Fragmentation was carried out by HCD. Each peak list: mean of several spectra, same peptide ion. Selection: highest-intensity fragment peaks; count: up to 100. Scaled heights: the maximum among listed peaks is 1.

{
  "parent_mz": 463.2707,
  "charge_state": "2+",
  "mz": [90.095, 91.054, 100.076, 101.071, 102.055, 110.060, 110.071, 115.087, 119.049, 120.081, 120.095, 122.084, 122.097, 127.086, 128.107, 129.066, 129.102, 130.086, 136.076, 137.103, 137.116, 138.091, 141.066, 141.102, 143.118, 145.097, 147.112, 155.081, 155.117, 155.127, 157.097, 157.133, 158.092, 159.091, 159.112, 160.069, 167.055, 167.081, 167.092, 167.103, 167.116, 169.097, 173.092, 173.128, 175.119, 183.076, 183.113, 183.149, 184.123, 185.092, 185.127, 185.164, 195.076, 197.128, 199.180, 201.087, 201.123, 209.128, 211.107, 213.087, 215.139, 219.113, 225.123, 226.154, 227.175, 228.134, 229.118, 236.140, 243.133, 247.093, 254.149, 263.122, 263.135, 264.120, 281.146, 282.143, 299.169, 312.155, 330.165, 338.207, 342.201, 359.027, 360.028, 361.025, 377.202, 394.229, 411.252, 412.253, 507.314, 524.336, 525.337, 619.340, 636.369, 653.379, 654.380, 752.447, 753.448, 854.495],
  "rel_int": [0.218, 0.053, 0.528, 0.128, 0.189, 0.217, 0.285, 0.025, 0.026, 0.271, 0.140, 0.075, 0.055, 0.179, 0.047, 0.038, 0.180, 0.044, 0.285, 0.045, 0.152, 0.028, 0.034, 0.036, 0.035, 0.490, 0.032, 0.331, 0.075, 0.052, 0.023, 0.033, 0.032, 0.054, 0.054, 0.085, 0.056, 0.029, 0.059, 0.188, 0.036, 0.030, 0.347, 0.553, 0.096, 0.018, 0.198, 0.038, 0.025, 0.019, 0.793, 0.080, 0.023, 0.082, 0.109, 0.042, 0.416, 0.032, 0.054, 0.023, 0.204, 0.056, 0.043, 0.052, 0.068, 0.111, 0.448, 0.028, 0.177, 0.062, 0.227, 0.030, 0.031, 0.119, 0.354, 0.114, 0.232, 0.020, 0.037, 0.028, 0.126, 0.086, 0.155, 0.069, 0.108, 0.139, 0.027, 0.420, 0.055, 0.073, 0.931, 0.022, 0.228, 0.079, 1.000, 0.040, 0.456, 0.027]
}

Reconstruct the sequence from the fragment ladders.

A precursor at m/z 463.2707 with charge 2+ means a neutral mass of 924.527 Da.

The y ions, taken from the C-terminus, build up from water plus a proton (19.018):
y1 185.127: +166.109 = R(+10.01)
y2 299.169: +114.042 = N
y3 412.253: +113.084 = L/I
y4 525.337: +113.084 = L/I
y5 654.380: +129.043 = E
y6 753.448: +99.068 = V
y7 854.495: +101.047 = T
Subtracting the last y ion from MH+: 71.04 = A

The matching sequence is ATVELLNR[+10.0083], which has a calculated mass of 924.527 Da. The steps do not tell L from I, so the letters chosen there are not shown by the ladders.

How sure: 0.99
Peaks accounted for:
102.055	imm. E
145.097	a2
155.081	b2-H2O
167.116	y1-H2O
173.092	b2
185.127	y1
254.149	b3-H2O
282.143	y2-NH3
299.169	y2
312.155	TVE-H2O internal
330.165	TVE internal
342.201	VEL internal
412.253	y3
525.337	y4
636.369	y5-H2O
654.380	y5
753.448	y6
854.495	y7